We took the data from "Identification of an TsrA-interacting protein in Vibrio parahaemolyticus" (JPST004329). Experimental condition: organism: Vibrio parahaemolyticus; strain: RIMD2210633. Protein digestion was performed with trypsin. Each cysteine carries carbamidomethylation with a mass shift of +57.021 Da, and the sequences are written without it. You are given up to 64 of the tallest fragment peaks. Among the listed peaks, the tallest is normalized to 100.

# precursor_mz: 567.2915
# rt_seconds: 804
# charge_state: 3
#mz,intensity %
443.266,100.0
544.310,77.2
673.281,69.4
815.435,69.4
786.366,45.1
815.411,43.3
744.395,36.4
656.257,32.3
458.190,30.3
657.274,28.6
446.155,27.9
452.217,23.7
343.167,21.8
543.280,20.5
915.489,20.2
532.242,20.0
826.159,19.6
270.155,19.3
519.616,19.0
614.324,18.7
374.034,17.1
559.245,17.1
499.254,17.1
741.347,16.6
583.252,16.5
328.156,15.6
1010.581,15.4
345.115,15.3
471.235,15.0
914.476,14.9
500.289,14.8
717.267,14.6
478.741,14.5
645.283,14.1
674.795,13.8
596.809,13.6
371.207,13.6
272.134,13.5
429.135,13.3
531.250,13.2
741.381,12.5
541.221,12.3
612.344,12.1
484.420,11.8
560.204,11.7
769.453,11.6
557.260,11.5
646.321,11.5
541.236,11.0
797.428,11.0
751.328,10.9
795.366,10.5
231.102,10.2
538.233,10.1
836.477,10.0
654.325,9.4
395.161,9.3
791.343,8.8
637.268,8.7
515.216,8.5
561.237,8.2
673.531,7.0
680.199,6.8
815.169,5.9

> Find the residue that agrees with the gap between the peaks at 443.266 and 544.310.
Spacing 101.044 -> threonine (T), residue mass 101.048.

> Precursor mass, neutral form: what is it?
1698.853 Da, the result of (m/z minus 1.00728) times 3.

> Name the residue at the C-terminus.
It is lysine (K).

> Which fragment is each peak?
429.135 [b4-NH3], 443.266 [y5], 446.155 [b4], 458.190 [int. DDIN], 541.221 [b5-H2O], 544.310 [y6], 559.245 [b5], 656.257 [b6-NH3], 673.281 [b6], 744.395 [y8], 786.366 [b7], 797.428 [y9-H2O], 815.435 [y9]

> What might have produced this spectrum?
SQDDINIVAAETPAAGK
Posterior probability: 99%
Close rivals: none

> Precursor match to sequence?
Taking 567.2881 as the calculated m/z, the error equals +6.0 ppm.

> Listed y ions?
y5, y6, y8 and y9.

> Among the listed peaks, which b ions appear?
b4, b5, b6 and b7.